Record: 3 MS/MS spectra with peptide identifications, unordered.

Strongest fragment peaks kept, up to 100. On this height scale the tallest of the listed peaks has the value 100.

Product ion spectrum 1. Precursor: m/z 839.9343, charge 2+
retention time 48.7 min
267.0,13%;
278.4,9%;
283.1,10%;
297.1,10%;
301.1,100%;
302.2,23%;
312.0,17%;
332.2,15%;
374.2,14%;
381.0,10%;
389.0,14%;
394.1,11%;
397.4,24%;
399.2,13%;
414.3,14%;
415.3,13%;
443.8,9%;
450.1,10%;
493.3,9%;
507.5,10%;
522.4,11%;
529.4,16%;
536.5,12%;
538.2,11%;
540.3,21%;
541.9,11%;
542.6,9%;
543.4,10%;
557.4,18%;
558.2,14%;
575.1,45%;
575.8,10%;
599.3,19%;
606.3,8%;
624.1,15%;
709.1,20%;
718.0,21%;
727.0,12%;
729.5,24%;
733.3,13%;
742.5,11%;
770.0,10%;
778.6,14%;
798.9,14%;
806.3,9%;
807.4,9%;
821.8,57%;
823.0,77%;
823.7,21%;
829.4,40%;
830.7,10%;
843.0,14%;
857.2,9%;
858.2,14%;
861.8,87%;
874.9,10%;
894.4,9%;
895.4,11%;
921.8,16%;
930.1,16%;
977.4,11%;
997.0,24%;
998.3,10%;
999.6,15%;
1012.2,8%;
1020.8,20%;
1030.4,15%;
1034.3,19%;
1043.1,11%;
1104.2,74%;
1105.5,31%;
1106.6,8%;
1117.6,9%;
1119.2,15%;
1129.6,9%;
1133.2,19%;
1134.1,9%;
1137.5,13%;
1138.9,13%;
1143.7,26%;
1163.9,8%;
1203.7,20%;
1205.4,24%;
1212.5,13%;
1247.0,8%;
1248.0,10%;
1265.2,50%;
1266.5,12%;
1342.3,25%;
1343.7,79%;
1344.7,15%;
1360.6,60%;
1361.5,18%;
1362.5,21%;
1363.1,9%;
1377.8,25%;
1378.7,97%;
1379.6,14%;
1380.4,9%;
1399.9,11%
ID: MLSSGVC[+71.0371]TSTVQLPGK - 90%
Labelled peaks:
mz,ion
283.1,y(3)-H2O
301.1,y(3)
332.2,b(3)
414.3,y(4)
575.1,b(6)
718.0,y(14)++
742.5,y(7)
829.4,y(8)
830.7,parent-H2O++
1104.2,y(10)
1137.5,b(11)
1203.7,y(11)
1360.6,b(13)-H2O
1378.7,b(13)
1379.6,b(13) M+1

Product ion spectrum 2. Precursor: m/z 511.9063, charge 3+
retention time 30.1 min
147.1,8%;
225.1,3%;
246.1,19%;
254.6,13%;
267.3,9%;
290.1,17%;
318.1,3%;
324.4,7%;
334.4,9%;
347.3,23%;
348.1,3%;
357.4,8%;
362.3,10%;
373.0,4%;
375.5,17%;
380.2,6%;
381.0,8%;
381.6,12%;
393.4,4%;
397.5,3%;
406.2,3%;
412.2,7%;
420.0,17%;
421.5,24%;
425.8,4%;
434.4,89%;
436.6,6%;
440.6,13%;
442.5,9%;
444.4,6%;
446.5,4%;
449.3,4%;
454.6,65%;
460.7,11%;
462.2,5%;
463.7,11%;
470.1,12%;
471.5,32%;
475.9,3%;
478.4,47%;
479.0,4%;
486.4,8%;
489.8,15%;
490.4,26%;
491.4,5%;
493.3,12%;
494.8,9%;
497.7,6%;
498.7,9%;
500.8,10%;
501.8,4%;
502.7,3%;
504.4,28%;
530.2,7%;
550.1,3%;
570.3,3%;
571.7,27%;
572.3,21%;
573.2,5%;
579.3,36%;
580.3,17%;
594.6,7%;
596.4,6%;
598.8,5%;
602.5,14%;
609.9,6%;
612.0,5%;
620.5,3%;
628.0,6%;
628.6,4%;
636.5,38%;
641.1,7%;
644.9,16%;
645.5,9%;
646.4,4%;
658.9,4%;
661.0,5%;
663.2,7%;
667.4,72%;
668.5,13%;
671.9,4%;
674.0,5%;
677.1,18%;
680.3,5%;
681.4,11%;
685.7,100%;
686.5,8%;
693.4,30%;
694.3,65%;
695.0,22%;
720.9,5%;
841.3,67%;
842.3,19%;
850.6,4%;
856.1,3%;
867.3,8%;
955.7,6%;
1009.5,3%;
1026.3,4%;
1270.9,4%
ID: HELQANC[+71.0371]YEEVK - 90%
Labelled peaks:
mz,ion
147.1,y(1)
246.1,y(2)
254.6,b(4)++
267.3,b(2)
290.1,b(5)++
334.4,y(5)++
347.3,b(6)++
362.3,b(3)-H2O
375.5,y(3)
380.2,b(3)
421.5,y(6)++
434.4,b(7)++
478.4,y(7)++
486.4,y(4)-H2O
490.4,b(4)-H2O
491.4,b(4)-H2O M+1
504.4,y(4)
579.3,b(5)
644.9,b(10)++
667.4,y(5)
668.5,y(5) M+1
693.4,b(6)
694.3,b(11)++
841.3,y(6)
842.3,y(6) M+1
867.3,b(7)

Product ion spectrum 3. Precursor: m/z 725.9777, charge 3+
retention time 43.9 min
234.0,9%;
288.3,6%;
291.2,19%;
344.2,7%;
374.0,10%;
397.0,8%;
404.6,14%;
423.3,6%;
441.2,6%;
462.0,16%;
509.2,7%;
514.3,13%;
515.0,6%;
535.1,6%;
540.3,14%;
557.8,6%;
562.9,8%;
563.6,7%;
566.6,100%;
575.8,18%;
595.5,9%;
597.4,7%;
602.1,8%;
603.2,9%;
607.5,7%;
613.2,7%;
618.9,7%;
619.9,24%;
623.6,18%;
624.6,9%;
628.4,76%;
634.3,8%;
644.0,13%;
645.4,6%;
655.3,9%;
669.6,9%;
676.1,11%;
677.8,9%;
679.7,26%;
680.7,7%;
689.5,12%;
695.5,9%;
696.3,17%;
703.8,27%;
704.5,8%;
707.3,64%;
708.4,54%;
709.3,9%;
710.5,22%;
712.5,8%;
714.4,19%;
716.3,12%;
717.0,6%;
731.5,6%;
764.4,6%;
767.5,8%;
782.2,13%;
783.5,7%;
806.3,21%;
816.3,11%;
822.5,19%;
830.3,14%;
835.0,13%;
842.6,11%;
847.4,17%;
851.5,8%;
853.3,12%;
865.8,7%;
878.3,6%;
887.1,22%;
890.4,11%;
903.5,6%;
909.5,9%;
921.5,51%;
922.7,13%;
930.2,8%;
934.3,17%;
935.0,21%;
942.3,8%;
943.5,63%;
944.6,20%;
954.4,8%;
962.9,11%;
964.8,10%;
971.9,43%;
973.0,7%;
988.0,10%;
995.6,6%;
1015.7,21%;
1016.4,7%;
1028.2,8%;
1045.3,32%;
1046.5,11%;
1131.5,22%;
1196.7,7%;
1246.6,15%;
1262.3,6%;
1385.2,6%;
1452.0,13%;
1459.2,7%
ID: HTGC[+71.0371]C[+71.0371]GDNDPIDVC[+71.0371]EIGSK - 90%
Labelled peaks:
mz,ion
234.0,y(2)
291.2,y(3)
514.3,b(9)-H2O++
562.9,b(10)-H2O++
566.6,y(10)++
628.4,b(11)++
707.3,y(6)
806.3,y(7)
816.3,b(7)
822.5,b(14)++
887.1,b(15)++
903.5,y(8)-H2O
921.5,y(8)
930.2,b(8)
943.5,b(16)++
962.9,b(17)-H2O++
971.9,b(17)++
1015.7,b(18)++
1016.4,y(9)-H2O
1045.3,b(9)
1046.5,b(9) M+1
1131.5,y(10)
1246.6,y(11)

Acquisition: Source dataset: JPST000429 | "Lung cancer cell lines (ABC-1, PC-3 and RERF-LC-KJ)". The sample was prepared from Homo sapiens. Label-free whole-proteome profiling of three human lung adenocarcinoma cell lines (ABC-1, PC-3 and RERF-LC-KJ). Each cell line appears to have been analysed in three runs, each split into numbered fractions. Digestion: trypsin. Fragmentation: CID; instrument: LTQ Orbitrap. Fragment tolerance: 0.5 m/z.